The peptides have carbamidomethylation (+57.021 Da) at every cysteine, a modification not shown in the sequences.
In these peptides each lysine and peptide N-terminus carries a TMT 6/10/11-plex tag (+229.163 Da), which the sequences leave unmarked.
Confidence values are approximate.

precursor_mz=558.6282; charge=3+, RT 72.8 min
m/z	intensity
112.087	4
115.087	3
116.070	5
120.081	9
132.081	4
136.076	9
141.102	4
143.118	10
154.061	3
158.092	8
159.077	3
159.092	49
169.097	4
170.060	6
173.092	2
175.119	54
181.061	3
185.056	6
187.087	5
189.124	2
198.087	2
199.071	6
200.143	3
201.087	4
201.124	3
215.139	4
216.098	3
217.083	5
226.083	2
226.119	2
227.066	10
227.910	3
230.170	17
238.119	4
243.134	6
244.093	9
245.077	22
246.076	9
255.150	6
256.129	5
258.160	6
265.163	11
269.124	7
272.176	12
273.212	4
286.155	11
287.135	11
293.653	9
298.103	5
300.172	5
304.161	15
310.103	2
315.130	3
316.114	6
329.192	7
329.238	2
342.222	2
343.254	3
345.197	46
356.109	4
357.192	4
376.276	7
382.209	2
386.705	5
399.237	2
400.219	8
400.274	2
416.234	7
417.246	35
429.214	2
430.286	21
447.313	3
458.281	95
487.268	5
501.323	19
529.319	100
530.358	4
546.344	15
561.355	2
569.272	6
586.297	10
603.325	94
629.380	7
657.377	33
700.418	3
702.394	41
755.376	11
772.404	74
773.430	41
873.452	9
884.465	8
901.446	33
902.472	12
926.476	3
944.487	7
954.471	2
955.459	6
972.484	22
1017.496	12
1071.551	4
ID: DLAQDEAVWLER
Match probability: 0.99
Calculated monoisotopic mass: 1672.8623 Da
Bonds covered: 11 of 11
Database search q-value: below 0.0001
Neutral mass: 1672.863 Da
Stretches of unproven order: none
Assignments: 175.119 is y1+, 304.161 is y2+, 417.246 is y3+, 603.325 is y4+, 702.394 is y5+, 773.430 is y6+, 902.472 is y7+, 1017.496 is y8+, 345.197 is b1+, 458.281 is b2+, 529.319 is b3+, 657.377 is b4+, 772.404 is b5+, 901.446 is b6+, 972.484 is b7+, 1071.551 is b8+, 158.092 is y1-NH3+, 287.135 is y2-NH3+, 399.237 is y3-H2O+, 400.219 is y3-NH3+, 586.297 is y4-NH3+, 293.653 is y4-NH3++, 884.465 is y7-H2O+, 755.376 is b5-NH3+, 954.471 is b7-H2O+, 955.459 is b7-NH3+, 430.286 is a2+, 501.323 is a3+, 629.380 is a4+, 873.452 is a6+, 944.487 is a7+, 173.092 is internal EA-CO, 201.087 is internal EA, 215.139 is internal LE-CO, 216.098 is internal QD-CO, 217.083 is internal DE-CO, 227.066 is internal DE-H2O, 243.134 is internal LE, 244.093 is internal QD, 245.077 is internal DE, 258.160 is internal VW-CO, 272.176 is internal WL-CO, 286.155 is internal VW, 298.103 is internal DEA-H2O, 300.172 is internal WL, 315.130 is internal AQD, 316.114 is internal DEA, 357.192 is internal AVW, 429.214 is internal WLE, 112.087 is Imm-R-NH3, 159.092 is Imm-W, 230.170 is cleaved tag

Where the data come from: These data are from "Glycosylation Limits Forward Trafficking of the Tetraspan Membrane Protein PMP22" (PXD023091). The sample was prepared from Homo sapiens. Digestion: trypsin. Precursor fragmentation: HCD.